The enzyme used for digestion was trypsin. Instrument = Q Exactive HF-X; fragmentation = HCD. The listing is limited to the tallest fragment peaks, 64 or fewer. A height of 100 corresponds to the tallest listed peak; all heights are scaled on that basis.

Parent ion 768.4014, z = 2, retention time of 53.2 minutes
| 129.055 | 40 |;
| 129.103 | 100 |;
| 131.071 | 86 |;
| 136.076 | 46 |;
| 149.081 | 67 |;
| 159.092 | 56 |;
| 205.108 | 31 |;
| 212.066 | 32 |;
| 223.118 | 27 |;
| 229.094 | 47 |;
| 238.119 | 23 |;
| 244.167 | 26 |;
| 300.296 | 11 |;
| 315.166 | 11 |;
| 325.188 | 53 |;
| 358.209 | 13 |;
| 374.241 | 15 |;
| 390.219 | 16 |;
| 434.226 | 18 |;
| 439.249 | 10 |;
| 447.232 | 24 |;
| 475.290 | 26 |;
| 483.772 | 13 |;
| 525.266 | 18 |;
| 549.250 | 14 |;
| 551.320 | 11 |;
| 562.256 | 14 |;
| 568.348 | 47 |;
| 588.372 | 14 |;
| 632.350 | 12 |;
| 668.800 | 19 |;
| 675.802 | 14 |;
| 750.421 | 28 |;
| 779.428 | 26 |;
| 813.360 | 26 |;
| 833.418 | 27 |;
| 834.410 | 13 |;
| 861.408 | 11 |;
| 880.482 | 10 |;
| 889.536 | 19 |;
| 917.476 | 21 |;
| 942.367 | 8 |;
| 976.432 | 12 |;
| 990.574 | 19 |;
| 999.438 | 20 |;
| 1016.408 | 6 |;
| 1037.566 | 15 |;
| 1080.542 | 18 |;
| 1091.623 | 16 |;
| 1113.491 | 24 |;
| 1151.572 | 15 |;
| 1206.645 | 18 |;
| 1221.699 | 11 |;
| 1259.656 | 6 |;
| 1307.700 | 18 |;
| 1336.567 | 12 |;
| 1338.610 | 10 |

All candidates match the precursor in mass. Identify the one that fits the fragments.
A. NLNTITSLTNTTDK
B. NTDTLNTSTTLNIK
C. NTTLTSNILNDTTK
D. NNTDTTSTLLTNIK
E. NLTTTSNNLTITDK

D, i.e. NNTDTTSTLLTNIK.

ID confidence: near certain, 99%
Marked peaks:
  129.103 y1-H2O
  212.066 b2-NH3
  229.094 b2
  374.241 y3
  475.290 y4
  588.372 y5
  889.536 y8
  990.574 y9
  1091.623 y10
  1206.645 y11
  1307.700 y12